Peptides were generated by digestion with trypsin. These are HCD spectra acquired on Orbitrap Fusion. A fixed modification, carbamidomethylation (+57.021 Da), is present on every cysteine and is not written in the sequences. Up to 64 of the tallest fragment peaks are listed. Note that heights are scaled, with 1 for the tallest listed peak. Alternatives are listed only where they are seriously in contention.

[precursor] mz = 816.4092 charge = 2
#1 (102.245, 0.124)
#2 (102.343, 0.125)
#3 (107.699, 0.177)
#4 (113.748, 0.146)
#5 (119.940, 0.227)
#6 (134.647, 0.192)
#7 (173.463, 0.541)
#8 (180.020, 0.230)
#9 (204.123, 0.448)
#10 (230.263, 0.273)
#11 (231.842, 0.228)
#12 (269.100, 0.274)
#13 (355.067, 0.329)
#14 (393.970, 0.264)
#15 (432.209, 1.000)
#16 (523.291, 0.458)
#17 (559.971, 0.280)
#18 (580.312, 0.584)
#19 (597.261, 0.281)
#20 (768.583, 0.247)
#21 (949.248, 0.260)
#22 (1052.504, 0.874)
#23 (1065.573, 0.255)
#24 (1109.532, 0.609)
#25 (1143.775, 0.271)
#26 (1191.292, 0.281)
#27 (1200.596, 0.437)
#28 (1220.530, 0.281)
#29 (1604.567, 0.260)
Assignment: GPTGPIGPP[+15.9949]GPAGQP[+15.9949]GDK
How sure: doubtful, 35%
Other contenders: none
Peaks accounted for: 432.21 y4; 1052.50 y11; 1109.53 y12; 580.31 b7; 523.29 b6; 1200.60 b14